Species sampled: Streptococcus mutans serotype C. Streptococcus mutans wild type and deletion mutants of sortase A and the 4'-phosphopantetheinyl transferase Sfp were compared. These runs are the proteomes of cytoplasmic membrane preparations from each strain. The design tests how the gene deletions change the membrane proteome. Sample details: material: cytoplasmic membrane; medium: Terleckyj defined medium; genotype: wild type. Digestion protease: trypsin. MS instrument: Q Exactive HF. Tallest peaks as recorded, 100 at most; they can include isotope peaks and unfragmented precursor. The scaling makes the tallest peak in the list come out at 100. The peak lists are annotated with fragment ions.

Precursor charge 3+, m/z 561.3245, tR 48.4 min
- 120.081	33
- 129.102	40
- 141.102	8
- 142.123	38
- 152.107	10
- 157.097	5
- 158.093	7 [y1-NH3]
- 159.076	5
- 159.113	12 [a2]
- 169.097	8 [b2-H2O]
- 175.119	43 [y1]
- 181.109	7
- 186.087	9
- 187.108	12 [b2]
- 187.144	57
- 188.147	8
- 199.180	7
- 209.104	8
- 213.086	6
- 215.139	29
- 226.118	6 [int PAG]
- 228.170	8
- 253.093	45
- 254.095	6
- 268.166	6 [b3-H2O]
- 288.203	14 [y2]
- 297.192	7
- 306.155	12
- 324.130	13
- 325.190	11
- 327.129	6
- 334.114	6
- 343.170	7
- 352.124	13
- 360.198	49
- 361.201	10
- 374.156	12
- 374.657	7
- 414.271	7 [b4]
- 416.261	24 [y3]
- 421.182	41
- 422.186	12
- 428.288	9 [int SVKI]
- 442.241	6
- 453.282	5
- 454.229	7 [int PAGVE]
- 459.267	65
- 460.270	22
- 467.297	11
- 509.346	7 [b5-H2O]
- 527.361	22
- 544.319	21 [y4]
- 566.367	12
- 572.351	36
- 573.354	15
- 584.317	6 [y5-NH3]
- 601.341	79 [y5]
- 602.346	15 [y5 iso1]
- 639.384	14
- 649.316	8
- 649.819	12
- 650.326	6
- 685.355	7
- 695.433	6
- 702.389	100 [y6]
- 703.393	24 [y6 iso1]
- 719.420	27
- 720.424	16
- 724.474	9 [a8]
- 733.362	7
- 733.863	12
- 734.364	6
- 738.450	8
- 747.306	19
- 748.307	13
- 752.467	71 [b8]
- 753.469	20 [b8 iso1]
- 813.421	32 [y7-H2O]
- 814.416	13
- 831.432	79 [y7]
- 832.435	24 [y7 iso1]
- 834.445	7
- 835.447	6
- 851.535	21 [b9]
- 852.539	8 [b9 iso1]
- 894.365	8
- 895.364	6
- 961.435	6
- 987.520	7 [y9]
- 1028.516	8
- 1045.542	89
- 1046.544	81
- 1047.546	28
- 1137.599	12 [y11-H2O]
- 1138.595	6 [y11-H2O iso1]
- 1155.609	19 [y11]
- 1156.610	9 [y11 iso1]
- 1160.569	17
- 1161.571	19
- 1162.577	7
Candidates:
#1 VSVKIPAGVETGQQIR, probability 0.99
Molecular formula: C73H128N22O23 | Error: -0.4 ppm | Intensity explained: 38% | Cleavages seen: 12 of 15 | Species: Streptococcus mutans | Residues the ladder does not order: V1-S2, V3-K4, P6-A7